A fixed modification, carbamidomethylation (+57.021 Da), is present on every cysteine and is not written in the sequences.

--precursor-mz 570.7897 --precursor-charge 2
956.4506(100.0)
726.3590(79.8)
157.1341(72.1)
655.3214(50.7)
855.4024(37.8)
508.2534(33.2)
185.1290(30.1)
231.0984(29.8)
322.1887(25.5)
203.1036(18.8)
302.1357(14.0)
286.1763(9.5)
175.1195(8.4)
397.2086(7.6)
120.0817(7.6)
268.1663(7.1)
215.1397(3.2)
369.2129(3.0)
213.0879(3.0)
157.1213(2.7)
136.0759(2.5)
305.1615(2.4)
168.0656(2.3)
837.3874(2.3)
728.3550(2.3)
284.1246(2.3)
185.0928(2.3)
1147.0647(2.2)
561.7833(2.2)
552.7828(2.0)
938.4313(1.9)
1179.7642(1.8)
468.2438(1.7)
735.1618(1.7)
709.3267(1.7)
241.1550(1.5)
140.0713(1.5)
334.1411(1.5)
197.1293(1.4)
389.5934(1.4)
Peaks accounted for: {"120.0817": "imm. F", "157.1341": "a2+", "175.1195": "y1+", "185.1290": "b2+", "197.1293": "internal IT-H2O", "203.1036": "internal TE-CO", "213.0879": "internal TE-H2O", "215.1397": "internal IT", "231.0984": "internal TE", "268.1663": "b3-H2O+", "284.1246": "internal TEA-H2O", "286.1763": "b3+", "302.1357": "internal TEA", "305.1615": "y2-NH3+", "322.1887": "y2+", "334.1411": "internal FGE", "397.2086": "b4-H2O+", "468.2438": "b5-H2O+", "508.2534": "y4+", "561.7833": "parent-H2O++", "655.3214": "y5+", "709.3267": "y6-NH3+", "726.3590": "y6+", "837.3874": "y7-H2O+", "855.4024": "y7+", "938.4313": "y8-H2O+", "956.4506": "y8+"}
Peptide candidates:
* AITEAFGEFR | 99%
Modified residues: none; Precursor error: +3.3 ppm; Intensity explained: 95%; Bonds covered: 7 of 9; Protein: Meiotic recombination protein DMC1/LIM15 homolog (DMC1, Q14565); Residues whose order the peaks leave open: A1-I2, G7-E8

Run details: The biological material was derived from Homo sapiens. The experiment used HCD for fragmentation.